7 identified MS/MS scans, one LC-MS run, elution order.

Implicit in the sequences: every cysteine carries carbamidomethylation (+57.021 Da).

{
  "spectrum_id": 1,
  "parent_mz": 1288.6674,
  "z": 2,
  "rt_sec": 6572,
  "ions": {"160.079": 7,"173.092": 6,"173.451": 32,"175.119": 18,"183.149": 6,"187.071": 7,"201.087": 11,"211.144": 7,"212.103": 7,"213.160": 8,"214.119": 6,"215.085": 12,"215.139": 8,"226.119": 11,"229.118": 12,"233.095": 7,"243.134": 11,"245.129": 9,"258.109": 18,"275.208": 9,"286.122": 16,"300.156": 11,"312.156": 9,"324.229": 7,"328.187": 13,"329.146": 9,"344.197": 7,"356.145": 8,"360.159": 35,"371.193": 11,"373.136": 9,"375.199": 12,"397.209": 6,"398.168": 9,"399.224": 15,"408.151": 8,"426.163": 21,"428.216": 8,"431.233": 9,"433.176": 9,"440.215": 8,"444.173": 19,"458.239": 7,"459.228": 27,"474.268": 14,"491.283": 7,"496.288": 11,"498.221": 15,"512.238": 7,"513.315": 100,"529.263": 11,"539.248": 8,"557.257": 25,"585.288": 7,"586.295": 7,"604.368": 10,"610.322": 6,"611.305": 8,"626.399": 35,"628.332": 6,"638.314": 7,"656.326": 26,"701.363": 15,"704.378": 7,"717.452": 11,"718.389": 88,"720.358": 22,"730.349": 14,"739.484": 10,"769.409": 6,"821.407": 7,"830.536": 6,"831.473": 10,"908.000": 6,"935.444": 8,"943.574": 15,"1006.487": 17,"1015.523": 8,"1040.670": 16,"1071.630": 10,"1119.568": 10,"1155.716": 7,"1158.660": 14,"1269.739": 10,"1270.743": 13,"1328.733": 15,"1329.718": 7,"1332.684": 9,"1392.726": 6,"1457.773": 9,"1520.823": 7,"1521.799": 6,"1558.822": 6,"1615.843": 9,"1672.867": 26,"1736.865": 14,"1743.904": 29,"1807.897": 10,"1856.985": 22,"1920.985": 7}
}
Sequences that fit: {"AGEADLVIAGGTESM(+15.99)SGAGFILPGAIR": "high"}
Modified residues: oxidation on M15
Neutral mass: 2575.320 Da
Assignments:
175.12  y1
513.32  y5
626.40  y6
739.48  y7
943.57  y9
1071.63  y11
1158.66  y12
1392.73  y14
1736.87  y18
1807.90  y19
1920.99  y20
258.11  b3
329.15  b4
444.17  b5
557.26  b6
656.33  b7
769.41  b8
496.29  y5-NH3
1328.73  y14-CH4SO
1457.77  y15-CH4SO
1558.82  y16-CH4SO
1615.84  y17-CH4SO
1672.87  y18-CH4SO
1743.90  y19-CH4SO
1856.99  y20-CH4SO
426.16  b5-H2O
539.25  b6-H2O
638.31  b7-H2O
529.26  a6
628.33  a7
226.12  int. PGA
300.16  int. ADL
324.23  int. ILP
328.19  int. DLV
373.14  int. GEAD
399.22  int. ADLV

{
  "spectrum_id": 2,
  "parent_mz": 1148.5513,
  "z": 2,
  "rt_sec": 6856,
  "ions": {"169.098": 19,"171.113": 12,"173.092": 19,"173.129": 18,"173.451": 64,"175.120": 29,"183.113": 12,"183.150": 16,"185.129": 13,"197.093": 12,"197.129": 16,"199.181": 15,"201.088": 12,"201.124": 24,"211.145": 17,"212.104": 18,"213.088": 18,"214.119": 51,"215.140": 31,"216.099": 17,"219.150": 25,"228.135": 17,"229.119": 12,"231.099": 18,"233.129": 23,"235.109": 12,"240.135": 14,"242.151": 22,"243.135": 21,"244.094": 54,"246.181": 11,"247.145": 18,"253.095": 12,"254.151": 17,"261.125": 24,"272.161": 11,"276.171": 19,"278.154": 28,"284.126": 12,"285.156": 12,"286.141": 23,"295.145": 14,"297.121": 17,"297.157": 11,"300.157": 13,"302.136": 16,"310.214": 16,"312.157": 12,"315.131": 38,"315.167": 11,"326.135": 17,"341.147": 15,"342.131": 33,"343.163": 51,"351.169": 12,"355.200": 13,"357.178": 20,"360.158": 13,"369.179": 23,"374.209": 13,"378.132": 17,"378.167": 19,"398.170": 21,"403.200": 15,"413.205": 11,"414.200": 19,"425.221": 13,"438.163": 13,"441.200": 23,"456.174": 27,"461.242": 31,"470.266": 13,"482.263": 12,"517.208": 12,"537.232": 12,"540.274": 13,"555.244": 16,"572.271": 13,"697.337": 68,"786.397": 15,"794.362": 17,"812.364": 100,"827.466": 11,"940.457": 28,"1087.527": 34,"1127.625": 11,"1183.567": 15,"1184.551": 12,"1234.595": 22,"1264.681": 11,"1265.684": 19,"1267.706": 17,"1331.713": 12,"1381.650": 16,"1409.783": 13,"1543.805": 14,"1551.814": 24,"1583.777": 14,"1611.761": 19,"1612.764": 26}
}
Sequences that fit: {"VNEATGITEFFFKN(+0.98)GNTFMK": "very high"}
Modified residues: deamidation on N14
Neutral mass: 2295.088 Da
Assignments:
278.15  y2
425.22  y3
697.34  y6
812.36  y7
940.46  y8
1087.53  y9
1234.60  y10
1611.76  y13
214.12  b2
343.16  b3
414.20  b4
572.27  b6
786.40  b8
261.13  y2-NH3
197.09  b2-NH3
326.14  b3-NH3
555.24  b6-NH3
315.17  a3
254.15  int. TGI-H2O
272.16  int. TGI
284.13  int. EAT-H2O
297.12  int. NEA-H2O
302.14  int. EAT
315.13  int. NEA
360.16  int. TEF-H2O
378.17  int. TEF
1612.76  y13+i

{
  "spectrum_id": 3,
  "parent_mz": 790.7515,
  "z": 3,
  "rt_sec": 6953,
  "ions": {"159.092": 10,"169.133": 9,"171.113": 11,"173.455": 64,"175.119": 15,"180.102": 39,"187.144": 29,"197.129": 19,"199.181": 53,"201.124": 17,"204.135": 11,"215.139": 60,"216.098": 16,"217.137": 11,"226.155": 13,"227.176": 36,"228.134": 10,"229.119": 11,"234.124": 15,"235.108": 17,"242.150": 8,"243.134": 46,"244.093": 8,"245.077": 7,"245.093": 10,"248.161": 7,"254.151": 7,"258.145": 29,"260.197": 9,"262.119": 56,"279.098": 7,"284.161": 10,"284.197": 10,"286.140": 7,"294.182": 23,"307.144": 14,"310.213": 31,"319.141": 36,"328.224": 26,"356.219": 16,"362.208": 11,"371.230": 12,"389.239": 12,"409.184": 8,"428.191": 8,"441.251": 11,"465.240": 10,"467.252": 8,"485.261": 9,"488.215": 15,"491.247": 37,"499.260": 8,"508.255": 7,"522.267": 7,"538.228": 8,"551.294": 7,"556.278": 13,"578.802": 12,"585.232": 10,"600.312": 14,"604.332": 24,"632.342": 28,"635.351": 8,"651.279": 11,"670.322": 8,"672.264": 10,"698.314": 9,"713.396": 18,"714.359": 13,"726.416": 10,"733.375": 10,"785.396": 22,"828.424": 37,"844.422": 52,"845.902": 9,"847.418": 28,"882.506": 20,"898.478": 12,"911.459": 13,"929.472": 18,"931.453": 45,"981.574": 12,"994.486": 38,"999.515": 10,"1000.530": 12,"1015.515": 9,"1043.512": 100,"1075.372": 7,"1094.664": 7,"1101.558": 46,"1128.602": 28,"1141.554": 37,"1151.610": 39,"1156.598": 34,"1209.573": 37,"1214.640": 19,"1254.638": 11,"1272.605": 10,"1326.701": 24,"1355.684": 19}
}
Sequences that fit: {"DRNLTLDTNILGISPN(+0.98)GWEIK": "very high"}
Modified residues: deamidation on N16
Neutral mass: 2369.233 Da
Assignments:
260.20  y2
389.24  y3
632.34  y5
844.42  y7
931.45  y8
1101.56  y10
1214.64  y11
499.26  b4
600.31  b5
713.40  b6
828.42  b7
929.47  b8
465.24  b8²⁺
1043.51  b9
522.27  b9²⁺
1156.60  b10
578.80  b10²⁺
635.35  b11²⁺
1326.70  b12
371.23  y3-H2O
911.46  b8-H2O
1015.52  a9
1128.60  a10
258.15  int. GIS
284.20  int. ILG
310.21  int. LTL-H2O
328.22  int. LTL
585.23  int. PN(+0.98)GWE
698.31  int. PN(+0.98)GWEI
159.09  immonium W

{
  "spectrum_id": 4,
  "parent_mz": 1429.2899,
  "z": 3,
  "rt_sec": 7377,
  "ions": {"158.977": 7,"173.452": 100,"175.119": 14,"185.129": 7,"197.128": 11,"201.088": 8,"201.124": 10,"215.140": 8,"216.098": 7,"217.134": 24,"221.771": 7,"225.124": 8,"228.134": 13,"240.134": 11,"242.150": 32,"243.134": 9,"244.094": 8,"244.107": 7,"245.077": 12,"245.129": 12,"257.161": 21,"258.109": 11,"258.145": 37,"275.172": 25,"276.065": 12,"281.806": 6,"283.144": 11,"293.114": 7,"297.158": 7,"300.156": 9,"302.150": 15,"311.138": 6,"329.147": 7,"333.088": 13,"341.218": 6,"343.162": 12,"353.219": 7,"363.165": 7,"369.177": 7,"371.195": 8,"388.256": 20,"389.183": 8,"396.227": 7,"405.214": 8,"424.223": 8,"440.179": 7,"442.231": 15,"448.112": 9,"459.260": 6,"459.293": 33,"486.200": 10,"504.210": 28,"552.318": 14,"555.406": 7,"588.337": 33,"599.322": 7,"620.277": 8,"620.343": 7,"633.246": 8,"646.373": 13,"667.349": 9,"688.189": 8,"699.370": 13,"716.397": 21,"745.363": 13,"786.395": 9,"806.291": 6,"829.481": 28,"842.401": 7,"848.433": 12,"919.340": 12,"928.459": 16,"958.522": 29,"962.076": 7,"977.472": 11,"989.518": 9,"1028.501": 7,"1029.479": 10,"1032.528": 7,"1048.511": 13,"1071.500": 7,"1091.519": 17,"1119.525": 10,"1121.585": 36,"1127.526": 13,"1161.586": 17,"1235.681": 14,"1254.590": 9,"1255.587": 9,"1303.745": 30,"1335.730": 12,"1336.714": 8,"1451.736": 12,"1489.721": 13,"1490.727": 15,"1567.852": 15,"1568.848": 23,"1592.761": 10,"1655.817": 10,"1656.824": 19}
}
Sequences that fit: {"KYFLDNFYYDCGDEEAPFGSDEGNDTLYELQEAIQK as its M+2 isotope": "high", "KYFLDNFYYDCGDEEAPFGSDEGN(+0.98)DTLYELQEAIQK as its M+1 isotope": "very low"}
Deamidation and a 13C precursor both add about 1 Da.
Modified residues: only the fixed ones
Neutral mass: 4284.848 Da (M+2 peak)
Assignments, taking the likeliest candidate:
275.17  y2
388.26  y3
459.29  y4
588.34  y5
716.40  y6
829.48  y7
958.52  y8
1121.59  y9
1335.73  y11
1127.53  y20²⁺
552.32  b4
667.35  b5
928.46  b7
1091.52  b8
1254.59  b9
257.16  y2-H2O
258.15  y2-NH3
699.37  y6-NH3
302.15  int. PFG
311.14  int. QEA-H2O
329.15  int. QEA
333.09  int. DCG
343.16  int. LDN
371.20  int. ELQ
389.18  int. PFGS
424.22  int. YFL
442.23  int. LQEA
448.11  int. DCGD
504.21  int. PFGSD
1255.59  b9+i

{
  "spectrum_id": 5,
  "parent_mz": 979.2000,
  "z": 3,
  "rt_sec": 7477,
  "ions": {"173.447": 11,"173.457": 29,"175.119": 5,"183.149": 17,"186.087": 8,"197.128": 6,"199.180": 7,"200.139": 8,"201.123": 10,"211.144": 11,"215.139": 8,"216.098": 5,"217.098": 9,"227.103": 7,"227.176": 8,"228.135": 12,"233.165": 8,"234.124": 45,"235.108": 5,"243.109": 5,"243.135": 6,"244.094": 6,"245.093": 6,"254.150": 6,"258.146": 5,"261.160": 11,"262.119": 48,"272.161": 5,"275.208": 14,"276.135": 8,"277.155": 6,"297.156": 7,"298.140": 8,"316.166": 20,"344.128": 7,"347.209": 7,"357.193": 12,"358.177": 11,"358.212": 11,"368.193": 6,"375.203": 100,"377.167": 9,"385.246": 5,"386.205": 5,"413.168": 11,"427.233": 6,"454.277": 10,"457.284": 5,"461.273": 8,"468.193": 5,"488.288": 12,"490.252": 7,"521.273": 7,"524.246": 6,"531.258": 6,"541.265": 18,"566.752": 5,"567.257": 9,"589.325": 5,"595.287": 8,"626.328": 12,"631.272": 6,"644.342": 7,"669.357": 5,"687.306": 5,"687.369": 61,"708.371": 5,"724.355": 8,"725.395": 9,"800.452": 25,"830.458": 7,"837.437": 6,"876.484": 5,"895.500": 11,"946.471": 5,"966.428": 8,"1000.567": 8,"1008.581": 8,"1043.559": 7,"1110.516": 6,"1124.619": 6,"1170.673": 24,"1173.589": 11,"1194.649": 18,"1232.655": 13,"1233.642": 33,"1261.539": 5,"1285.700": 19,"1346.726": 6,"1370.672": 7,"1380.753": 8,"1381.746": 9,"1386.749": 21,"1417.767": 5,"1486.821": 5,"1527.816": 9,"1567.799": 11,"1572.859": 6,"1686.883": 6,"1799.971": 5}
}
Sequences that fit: {"NFLLVGGTGLYLNSVTN(+0.98)GLSILPEADKK as its M+1 isotope": "high"}
Modified residues: deamidation on N17
Neutral mass: 2934.578 Da (M+1 peak)
Assignments:
275.21  y2
461.27  y4
687.37  y6
800.45  y7
1000.57  y9
1170.67  y11
1285.70  y12
1386.75  y13
1572.86  y15
1686.88  y16
1799.97  y17
262.12  b2
375.20  b3
488.29  b4
669.36  y6-H2O
245.09  b2-NH3
357.19  b3-H2O
358.18  b3-NH3
234.12  a2
347.21  a3
216.10  int. GGT
254.15  int. TGL-H2O
258.15  int. GLS
272.16  int. TGL
298.14  int. PEA
413.17  int. PEAD
541.27  int. PEADK

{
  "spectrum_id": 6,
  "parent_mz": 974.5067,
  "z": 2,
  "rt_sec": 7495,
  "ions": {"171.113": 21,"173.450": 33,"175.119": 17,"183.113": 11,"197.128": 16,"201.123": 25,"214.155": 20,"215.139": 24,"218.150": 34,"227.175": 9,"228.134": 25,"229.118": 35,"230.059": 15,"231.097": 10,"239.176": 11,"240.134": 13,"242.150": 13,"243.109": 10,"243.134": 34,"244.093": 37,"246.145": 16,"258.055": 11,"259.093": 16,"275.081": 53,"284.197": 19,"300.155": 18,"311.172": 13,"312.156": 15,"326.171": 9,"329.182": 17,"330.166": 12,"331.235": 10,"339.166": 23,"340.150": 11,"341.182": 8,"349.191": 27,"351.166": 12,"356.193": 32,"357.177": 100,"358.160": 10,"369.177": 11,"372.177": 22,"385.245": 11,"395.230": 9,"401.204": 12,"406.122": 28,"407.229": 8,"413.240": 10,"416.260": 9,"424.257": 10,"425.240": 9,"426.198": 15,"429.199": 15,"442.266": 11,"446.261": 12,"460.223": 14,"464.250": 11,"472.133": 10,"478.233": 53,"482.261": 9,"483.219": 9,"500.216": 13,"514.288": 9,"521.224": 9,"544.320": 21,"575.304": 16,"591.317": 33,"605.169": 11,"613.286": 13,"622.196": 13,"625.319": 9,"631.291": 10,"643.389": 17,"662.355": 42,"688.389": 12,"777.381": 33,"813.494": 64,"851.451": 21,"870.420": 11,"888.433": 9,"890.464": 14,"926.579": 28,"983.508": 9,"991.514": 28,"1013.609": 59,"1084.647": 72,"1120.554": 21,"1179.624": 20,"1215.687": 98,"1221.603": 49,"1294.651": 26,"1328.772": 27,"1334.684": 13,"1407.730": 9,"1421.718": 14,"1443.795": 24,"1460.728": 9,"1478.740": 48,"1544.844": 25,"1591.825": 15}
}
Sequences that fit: {"LN(+0.98)QIGSLTETLDAIEMAK": "high", "LNQIGSLTETLDAIEMAK as its M+1 isotope": "very low"}
Deamidation and a 13C precursor both add about 1 Da.
Modified residues: deamidation on N2
Neutral mass: 1946.999 Da
Assignments, taking the likeliest candidate:
218.15  y2
349.19  y3
478.23  y4
591.32  y5
662.36  y6
777.38  y7
890.46  y8
991.51  y9
1120.55  y10
1221.60  y11
1334.68  y12
1421.72  y13
1478.74  y14
1591.83  y15
229.12  b2
357.18  b3
460.22  y4-H2O
1460.73  y14-H2O
339.17  b3-H2O
340.15  b3-NH3
201.12  a2
329.18  a3
300.16  int. LDA
312.16  int. TLD-H2O
330.17  int. TLD
401.20  int. TLDA
413.24  int. LDAI
429.20  int. DAIE

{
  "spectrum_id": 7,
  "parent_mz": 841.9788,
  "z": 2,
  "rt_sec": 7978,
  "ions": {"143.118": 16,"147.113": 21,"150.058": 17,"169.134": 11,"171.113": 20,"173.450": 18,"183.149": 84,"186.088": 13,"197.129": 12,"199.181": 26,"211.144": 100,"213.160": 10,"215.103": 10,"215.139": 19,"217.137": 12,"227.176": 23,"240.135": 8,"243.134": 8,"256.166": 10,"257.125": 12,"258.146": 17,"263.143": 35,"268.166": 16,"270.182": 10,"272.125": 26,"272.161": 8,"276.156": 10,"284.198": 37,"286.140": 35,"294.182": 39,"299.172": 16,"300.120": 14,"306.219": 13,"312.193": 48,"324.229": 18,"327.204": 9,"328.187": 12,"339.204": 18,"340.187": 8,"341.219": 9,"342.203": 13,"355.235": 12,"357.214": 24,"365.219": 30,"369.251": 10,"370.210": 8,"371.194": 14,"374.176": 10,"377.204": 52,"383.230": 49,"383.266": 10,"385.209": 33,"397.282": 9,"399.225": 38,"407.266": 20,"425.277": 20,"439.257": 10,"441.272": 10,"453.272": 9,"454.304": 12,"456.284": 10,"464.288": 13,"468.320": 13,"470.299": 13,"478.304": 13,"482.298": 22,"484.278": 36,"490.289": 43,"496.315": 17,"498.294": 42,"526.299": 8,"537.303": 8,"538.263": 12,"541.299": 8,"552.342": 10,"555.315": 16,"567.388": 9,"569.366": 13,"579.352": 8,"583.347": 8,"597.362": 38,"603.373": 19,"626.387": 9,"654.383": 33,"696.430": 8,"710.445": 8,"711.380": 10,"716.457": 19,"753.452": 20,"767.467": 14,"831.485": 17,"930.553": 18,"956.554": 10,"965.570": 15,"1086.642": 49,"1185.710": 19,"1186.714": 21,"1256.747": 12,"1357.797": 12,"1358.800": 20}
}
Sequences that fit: {"VDGLLVGVIANAQGLLM": "high"}
Modified residues: none
Neutral mass: 1681.943 Da
Assignments:
150.06  y1
263.14  y2
215.10  b2
272.13  b3
385.21  b4
498.29  b5
597.36  b6
654.38  b7
753.45  b8
579.35  b6-H2O
357.21  a4
470.30  a5
569.37  a6
626.39  a7

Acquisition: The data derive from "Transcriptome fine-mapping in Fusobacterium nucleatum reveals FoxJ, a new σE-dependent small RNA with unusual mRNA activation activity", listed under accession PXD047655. Source species: Fusobacterium nucleatum subsp. nucleatum ATCC 23726. Gel band excision with in-gel trypsin digestion, or reduction/alkylation, acetone precipitation, Lys-C/trypsin digestion of total protein; nanoLC-MS/MS on Orbitrap Fusion ETD with EASY-nLC 1000; MaxQuant label-free quantification. Conditions of this sample: strain: ATCC 23726; material: cells; genome: NZ_CP028109.1. The digesting enzyme was trypsin. Mass spectrometer Orbitrap Fusion, fragmentation HCD.